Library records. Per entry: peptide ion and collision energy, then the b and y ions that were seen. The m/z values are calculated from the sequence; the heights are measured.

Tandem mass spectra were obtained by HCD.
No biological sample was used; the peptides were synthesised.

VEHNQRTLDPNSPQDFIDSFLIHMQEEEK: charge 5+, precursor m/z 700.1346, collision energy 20
147.113 1 y1
229.118 2 b2
276.155 2 y2
366.177 1 b3
405.198 1 y3
433.217 1 b7^2+
435.550 3 b11^3+
464.560 5 b12^3+
465.703 1 y7^2+
489.759 1 b8^2+
496.911 6 b13^3+
522.245 2 y8^2+
539.597 7 b14^3+
540.264 5 y13^3+
547.273 13 b9^2+
577.940 26 b15^3+
578.787 2 y9^2+
589.287 5 y14^3+
595.799 3 b10^2+
626.962 8 b16^3+
627.629 5 y15^3+
652.321 6 y10^2+
652.821 33 b11^2+
662.299 1 y5
664.657 3 b17^3+
695.837 18 y11^2+
696.337 100 b12^2+
702.666 50 y17^3+
703.000 64 b18^3+
731.677 5 y18^3+
732.010 8 b19^3+
744.863 5 b13^2+
753.351 83 y12^2+
793.340 2 y6
802.042 1 y20^3+
808.892 9 b14^2+
809.893 51 y13^2+
866.406 36 b15^2+
883.427 24 y14^2+
930.399 4 y7
939.940 20 b16^2+
940.940 47 y15^2+
978.512 1 b8
1004.970 3 y16^2+
1006.482 1 y25^3+
1043.483 1 y8
1044.496 2 y26^3+
1053.496 6 y17^2+
1053.996 7 b18^2+
1093.538 5 b9
1097.012 1 y18^2+
1097.512 1 b19^2+
1156.567 1 y9

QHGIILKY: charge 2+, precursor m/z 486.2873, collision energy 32
182.081 53 y1
266.125 21 b2
310.176 100 y2
323.146 17 b3
395.750 22 b7^2+
422.258 22 y7^2+
423.260 25 y3
436.230 25 b4
536.344 15 y4
549.314 39 b5
649.428 3 y5
662.398 27 b6
706.450 22 y6
790.493 2 b7
843.509 3 y7

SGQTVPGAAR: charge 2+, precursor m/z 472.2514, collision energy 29
145.061 5 b2
175.119 4 y1
236.137 5 y5^2+
246.156 1 y2
273.119 8 b3
374.167 6 b4
374.215 2 y4
471.267 100 y5
473.235 2 b5
570.336 12 y6
671.383 23 y7

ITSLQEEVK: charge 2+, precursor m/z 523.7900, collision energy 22
147.113 9 y1
215.139 92 b2
246.181 7 y2
302.171 3 b3
316.666 1 y5^2+
373.208 1 y6^2+
375.224 2 y3
415.255 2 b4
416.724 8 y7^2+
467.248 15 y8^2+
504.266 7 y4
543.314 2 b5
632.325 14 y5
672.356 1 b6
745.409 9 y6
801.399 2 b7
832.441 100 y7
900.467 2 b8
933.489 31 y8

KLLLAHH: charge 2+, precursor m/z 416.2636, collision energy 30
156.077 100 y1
242.186 4 b2
293.136 4 y2
364.173 7 y3
477.257 7 y4
590.341 18 y5
676.450 6 b6
703.425 12 y6

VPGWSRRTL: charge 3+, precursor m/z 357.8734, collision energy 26
132.102 4 y1
197.128 1 b2
409.735 2 y6^2+
438.246 31 y7^2+
486.772 100 y8^2+

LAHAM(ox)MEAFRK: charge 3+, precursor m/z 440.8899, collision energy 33
147.113 13 y1
152.111 1 y2^2+
185.128 9 b2
197.116 1 b4^2+
225.645 5 y3^2+
261.163 21 y4^2+
270.634 13 b5^2+
303.214 9 y2
322.187 38 b3
325.685 2 y5^2+
336.154 1 b6^2+
393.224 58 b4
400.675 1 b7^2+
450.282 41 y3
464.723 4 y7^2+
500.241 8 y8^2+
521.319 100 y4
540.260 43 b5
568.771 25 y9^2+
587.778 1 b10^2+
604.289 12 y10^2+
650.362 37 y5
671.300 12 b6
781.403 18 y6
800.343 4 b7
871.380 2 b8
928.438 5 y7
999.475 8 y8